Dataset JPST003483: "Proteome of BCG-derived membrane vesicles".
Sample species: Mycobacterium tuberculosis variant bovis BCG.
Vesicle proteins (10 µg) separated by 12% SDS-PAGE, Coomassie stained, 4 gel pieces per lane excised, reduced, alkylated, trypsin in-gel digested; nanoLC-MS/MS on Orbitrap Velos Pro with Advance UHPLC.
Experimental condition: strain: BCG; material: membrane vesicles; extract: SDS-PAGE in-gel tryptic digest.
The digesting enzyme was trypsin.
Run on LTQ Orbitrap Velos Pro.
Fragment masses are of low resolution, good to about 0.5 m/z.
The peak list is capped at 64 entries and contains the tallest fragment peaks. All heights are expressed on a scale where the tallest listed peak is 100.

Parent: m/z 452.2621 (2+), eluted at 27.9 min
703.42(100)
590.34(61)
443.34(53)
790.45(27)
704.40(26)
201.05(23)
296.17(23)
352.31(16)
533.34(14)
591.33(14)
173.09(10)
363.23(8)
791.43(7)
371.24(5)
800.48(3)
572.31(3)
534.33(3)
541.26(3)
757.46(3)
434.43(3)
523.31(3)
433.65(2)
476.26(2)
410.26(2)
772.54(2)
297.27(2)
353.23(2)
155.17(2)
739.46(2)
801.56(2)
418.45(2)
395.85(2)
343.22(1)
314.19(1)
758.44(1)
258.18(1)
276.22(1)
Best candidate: LSLGGISEK [0.99]
Modifications: none
Matched intensity: 89%
Cleavages seen: 8 of 8
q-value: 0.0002
Species: Mycobacterium tuberculosis
Measured neutral mass: 902.510 Da
Peak labels:
173.09,a2
201.05,b2
276.22,y2
314.19,b3
352.31,y7++
363.23,y3
371.24,b4
410.26,b5-H2O
443.34,precursor-H2O++
476.26,y4
523.31,b6-H2O
533.34,y5
534.33,y5 13C
541.26,b6
572.31,y6-H2O
590.34,y6
591.33,y6 13C
703.42,y7
704.40,y7 13C
739.46,b8-H2O
757.46,b8
758.44,b8 13C
790.45,y8
791.43,y8 13C